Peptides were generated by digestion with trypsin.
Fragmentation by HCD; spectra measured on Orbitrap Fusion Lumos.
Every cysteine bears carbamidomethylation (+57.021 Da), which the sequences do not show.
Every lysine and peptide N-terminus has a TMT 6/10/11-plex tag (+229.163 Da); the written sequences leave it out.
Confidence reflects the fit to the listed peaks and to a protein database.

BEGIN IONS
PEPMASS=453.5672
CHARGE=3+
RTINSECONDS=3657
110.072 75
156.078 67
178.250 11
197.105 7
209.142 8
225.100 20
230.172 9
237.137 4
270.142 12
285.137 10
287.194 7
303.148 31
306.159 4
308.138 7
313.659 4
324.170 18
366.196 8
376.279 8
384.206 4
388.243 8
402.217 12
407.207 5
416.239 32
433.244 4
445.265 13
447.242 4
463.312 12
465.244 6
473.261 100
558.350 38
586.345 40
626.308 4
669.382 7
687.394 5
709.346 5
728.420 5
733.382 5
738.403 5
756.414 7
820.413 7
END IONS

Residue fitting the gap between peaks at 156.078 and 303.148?
Between the peaks lies a gap of 147.070, matching phenylalanine (F), for which the residue mass is 147.068.

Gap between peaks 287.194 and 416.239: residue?
The gap amounts to 129.045; the matching residue is glutamate (E) at residue mass 129.043.

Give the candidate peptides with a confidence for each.
GEGIM[+15.9949]SHVFH
Chance of being right: 0.99
Next best: none found

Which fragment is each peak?
110.072: imm H | 156.078: y1 | 197.105: SH-CO internal | 209.142: HV-CO internal | 225.100: SH internal | 230.172: tag ion | 237.137: HV internal | 270.142: y4++ | 285.137: y2-H2O | 287.194: b1 | 303.148: y2 | 306.159: SHV-H2O internal | 313.659: y5++ | 324.170: SHV internal | 384.206: y3-H2O | 388.243: a2 | 402.217: y3 | 416.239: b2 | 445.265: a3 | 473.261: b3 | 558.350: a4 | 586.345: b4 | 626.308: y5 | 669.382: b5-CH4SO | 709.346: y6-CH4SO | 733.382: b5 | 756.414: b6-CH4SO | 820.413: b6

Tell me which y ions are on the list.
y1, y2, y3, y4 and y5.

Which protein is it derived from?
Large ribosomal subunit assembly factor BipA (bipA, B8FWE0), residues 462 to 471.

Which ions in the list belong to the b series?
b1, b2, b3, b4, b5 and b6.

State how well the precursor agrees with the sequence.
Against the calculated m/z of 453.5623, the error is +10.7 ppm.